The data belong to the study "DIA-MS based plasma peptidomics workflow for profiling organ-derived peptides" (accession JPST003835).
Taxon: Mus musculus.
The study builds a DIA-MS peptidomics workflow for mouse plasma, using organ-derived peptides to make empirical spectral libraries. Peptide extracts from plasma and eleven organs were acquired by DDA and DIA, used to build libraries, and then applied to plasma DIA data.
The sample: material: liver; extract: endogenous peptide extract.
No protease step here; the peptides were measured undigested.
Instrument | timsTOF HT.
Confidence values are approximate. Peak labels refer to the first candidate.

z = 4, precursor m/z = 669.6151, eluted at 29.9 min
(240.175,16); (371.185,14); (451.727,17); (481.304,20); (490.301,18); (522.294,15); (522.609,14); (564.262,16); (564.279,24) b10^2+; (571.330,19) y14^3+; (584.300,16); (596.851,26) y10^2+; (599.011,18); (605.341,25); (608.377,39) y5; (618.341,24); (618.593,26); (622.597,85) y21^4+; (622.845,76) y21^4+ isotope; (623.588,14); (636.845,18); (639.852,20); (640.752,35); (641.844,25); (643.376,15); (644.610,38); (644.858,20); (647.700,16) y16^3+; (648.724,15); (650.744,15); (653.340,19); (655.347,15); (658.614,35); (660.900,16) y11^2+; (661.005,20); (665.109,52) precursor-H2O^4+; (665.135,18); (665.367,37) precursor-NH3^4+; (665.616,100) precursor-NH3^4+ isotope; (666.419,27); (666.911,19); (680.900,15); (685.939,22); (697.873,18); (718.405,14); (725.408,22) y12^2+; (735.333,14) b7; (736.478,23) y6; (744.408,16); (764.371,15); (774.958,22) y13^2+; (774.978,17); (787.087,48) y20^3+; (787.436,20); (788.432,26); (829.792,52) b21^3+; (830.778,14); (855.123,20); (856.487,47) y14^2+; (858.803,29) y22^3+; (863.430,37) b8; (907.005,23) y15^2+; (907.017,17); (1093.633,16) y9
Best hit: TSKESAMKTYVEKVDELKKKYGI
How sure: 99%
Formula: C119H199N29O38S
Error: +2.3 ppm
Intensity explained: 50%
Backbone bonds with an ion: 14 of 22
Protein match: Acyl-CoA-binding protein (Dbi, P31786)
Taxon: Mus musculus
Neutral mass: 2674.431 Da
Stretches of unproven order: E4-M7, D15-L17, K19-Y21, G22-I23